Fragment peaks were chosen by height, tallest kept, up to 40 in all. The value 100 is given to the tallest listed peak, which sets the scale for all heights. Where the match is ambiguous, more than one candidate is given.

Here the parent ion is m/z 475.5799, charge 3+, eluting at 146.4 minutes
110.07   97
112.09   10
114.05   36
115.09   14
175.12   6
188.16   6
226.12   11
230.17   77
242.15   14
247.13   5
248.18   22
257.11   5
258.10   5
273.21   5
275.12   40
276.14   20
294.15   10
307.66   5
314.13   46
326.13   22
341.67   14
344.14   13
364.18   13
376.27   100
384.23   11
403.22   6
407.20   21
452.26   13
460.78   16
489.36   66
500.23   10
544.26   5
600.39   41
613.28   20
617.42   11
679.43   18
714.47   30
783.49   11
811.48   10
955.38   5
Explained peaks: 376.27 [y1+] | 489.36 [y2+] | 617.42 [y3+] | 714.47 [y4+] | 114.05 [b1+] | 407.20 [b4+] | 544.26 [b5+] | 600.39 [y3-NH3+] | 783.49 [y5-H3PO4+] | 460.78 [y6-H3PO4++] | 613.28 [b6-H3PO4+] | 242.15 [a3+] | 226.12 [int. PQ] | 247.13 [int. HH-CO] | 275.12 [int. HH] | 294.15 [int. GVH] | 110.07 [imm. H] | 230.17 [tag ion]
Best hit: [Acetyl]-AGVHHS[Phospho]PQLK[TMT6plex] [confident, 99%]
Chemical formula: C57[13C]4H99N17[15N]O19P | Error: +0.2 ppm | Matched intensity: 69% | From protein: Uncharacterized protein (CHLRE_12g529700v5, A0A2K3D4Q8) | Species: Chlamydomonas reinhardtii | Residues the ladder does not order: G2-H4

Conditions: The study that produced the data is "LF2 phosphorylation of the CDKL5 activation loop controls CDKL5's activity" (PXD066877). The sample analysed here came from Chlamydomonas reinhardtii. Recorded for this sample: method: TMT 6-plex, Q Exactive Plus. Enzymatic digestion was performed using trypsin. How were the ions fragmented? By HCD.